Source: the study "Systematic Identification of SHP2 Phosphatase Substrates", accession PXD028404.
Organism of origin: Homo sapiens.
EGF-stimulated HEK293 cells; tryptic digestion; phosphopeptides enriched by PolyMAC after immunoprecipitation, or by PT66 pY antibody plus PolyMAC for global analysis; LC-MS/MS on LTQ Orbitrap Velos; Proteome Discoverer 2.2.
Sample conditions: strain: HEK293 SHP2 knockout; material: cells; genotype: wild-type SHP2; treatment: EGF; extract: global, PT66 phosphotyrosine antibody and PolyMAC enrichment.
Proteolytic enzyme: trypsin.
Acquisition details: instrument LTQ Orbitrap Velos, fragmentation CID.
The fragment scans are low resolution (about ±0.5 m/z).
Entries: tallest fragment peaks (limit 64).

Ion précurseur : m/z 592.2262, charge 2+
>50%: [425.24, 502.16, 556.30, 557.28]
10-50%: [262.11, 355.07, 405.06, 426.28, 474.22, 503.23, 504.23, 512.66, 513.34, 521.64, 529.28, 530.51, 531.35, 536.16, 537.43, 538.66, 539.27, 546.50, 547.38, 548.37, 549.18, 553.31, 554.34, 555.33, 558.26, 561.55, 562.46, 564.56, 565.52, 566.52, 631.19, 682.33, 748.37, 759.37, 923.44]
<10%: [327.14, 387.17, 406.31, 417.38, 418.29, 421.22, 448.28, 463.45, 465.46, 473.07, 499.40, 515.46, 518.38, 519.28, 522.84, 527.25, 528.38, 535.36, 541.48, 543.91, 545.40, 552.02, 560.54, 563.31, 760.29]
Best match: [-17.0265]-QY[+79.9663]FEQYSR
ID confidence: 99%
Modifications: cyclisation to pyroglutamate on the N-terminus and phosphorylation on Y2; Calculated monoisotopic mass: 1182.4383 Da; Error: -0.4 ppm; Explained intensity: 31%; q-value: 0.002; Taxon: Homo sapiens; Precursor neutral mass: 1182.438 Da; Order not fixed by the main ion series: Q1-Y2, S7-R8
Matched peaks:
262.11: y2+
425.24: y3+
553.31: y4+
682.33: y5+
355.07: b2+
502.16: b3+
631.19: b4+
535.36: y4-H2O+
327.14: a2+
474.22: a3+
426.28: y3+ iso1
503.23: b3+ iso1
554.34: y4+ iso1